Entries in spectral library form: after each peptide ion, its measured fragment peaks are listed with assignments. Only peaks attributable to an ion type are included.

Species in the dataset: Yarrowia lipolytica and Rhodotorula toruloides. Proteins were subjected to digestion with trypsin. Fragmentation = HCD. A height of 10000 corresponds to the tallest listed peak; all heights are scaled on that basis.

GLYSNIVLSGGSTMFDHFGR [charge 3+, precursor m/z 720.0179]
136.075: 4395 = Imm-Y
143.117: 2064 = a2
171.112: 596 = b2
185.164: 853 = int(IV-28)
202.081: 540 = int(SN)
213.159: 587 = int(IV)
232.140: 576 = y2
315.165: 862 = int(SNI)
334.175: 702 = b3
365.145: 612 = int(YSN)
379.207: 565 = y3
516.267: 1065 = y4
518.224: 604 = b5-17
606.266: 2461 = y11^2+
648.333: 762 = b6
649.782: 6094 = y12^2+
697.318: 523 = y13-18^2+
706.324: 7119 = y13^2+
746.853: 748 = y14-18^2+
755.858: 10000 = y14^2+
778.363: 1074 = y6
812.400: 2209 = y15^2+
869.422: 2186 = y16^2+
909.404: 804 = y7
912.938: 4260 = y17^2+
994.470: 2937 = y18^2+
1010.450: 802 = y8
1154.506: 706 = y10
1211.525: 1731 = y11
1298.558: 3601 = y12
1411.642: 1692 = y13
Confidence: 0.99

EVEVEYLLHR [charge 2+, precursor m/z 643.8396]
175.118: 3389 = y1
201.122: 5769 = a2
211.107: 1705 = b2-18
229.117: 3193 = b2
312.176: 1876 = y2
340.149: 1848 = b3-18
358.160: 3138 = b3
425.260: 2775 = y3
520.776: 1355 = y8-18^2+
529.784: 2971 = y8^2+
538.345: 1797 = y4
579.319: 1292 = y9^2+
634.833: 10000 = p-18^2+
701.408: 3863 = y5
830.449: 7768 = y6
929.519: 4600 = y7
1058.558: 6945 = y8
Confidence: 0.99

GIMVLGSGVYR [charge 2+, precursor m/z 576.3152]
136.075: 1135 = Imm-Y
143.117: 2087 = a2
171.112: 1389 = b2
203.121: 1572 = int(MV-28)
231.116: 1080 = int(MV)
302.153: 4189 = b3
373.227: 815 = a4
401.222: 2344 = b4
486.311: 526 = a5
491.265: 330 = y9^2+
494.274: 746 = y4
514.305: 416 = b5
581.304: 1433 = y5
638.325: 10000 = y6
751.409: 9897 = y7
850.477: 4360 = y8
981.515: 2375 = y9
Confidence: 0.99

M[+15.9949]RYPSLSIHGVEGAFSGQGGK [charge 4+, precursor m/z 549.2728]
110.071: 779 = Imm-H
120.080: 5620 = Imm-F
201.124: 484 = int(SL)
261.156: 1058 = y3
267.138: 667 = y6^2+
340.672: 728 = y7^2+
372.186: 465 = y4-17
446.236: 3108 = y5
533.268: 6514 = y6
544.772: 580 = p-18^4+
551.278: 981 = b9^2+
579.792: 2047 = b10^2+
629.323: 2172 = b11^2+
680.336: 2439 = y7
693.848: 2262 = b12^2+
722.356: 7075 = b13^2+
757.874: 10000 = b14^2+
831.413: 1602 = b15^2+
964.487: 1052 = b8
Confidence: 0.99